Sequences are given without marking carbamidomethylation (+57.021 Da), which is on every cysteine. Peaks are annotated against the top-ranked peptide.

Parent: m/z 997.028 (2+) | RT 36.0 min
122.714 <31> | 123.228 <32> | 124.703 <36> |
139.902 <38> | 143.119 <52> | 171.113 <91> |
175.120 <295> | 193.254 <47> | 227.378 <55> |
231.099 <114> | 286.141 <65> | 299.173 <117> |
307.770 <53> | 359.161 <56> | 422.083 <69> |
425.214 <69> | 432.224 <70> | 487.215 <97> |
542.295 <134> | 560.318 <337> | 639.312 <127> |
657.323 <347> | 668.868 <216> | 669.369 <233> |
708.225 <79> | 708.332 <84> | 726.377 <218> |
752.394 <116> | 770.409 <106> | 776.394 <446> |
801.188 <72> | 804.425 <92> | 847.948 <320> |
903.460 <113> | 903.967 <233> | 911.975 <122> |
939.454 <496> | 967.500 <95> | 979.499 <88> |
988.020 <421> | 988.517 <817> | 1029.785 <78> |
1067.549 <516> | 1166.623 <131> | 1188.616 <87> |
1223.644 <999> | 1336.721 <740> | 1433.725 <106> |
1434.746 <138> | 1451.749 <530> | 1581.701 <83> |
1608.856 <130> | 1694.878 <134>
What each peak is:
175.120: y1 +R
432.224: y3 +QE
560.318: y4 +K
776.394: y6 +SE
939.454: y7 +Y
1067.549: y8 +K
1166.623: y9 +V
1223.644: y10 +G
1336.721: y11 +I
668.868: y11 2+
1451.749: y12 +D
726.377: y12 2+
804.425: y14 2+ +GV
1694.878: y15 +S
847.948: y15 2+
911.975: y16 2+ +Q
171.113: b2 +GL
299.173: b3 +Q
542.295: b6 +SGV
657.323: b7 +D
770.409: b8 +I
1433.725: b14
903.460: y16-NH3 2+
425.214: b5-H2O
639.312: b7-H2O
752.394: b8-H2O
143.119: a2
988.020: prec-H2O 2+
988.517: prec-NH3 2+
286.141: internal DIG
359.161: internal SGVD
669.369: y11 2+ isotope
903.967: y16-NH3 2+ isotope
Peptide candidates:
1) GLQSGVDIGVKYSEKQER, 99%
Mods: none
Formula: C85H141N25O30
Source protein: Calponin-2 (CNN2, Q99439)

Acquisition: Source species: Homo sapiens. Enzyme used for proteolysis: trypsin. Method used for fragmentation: HCD.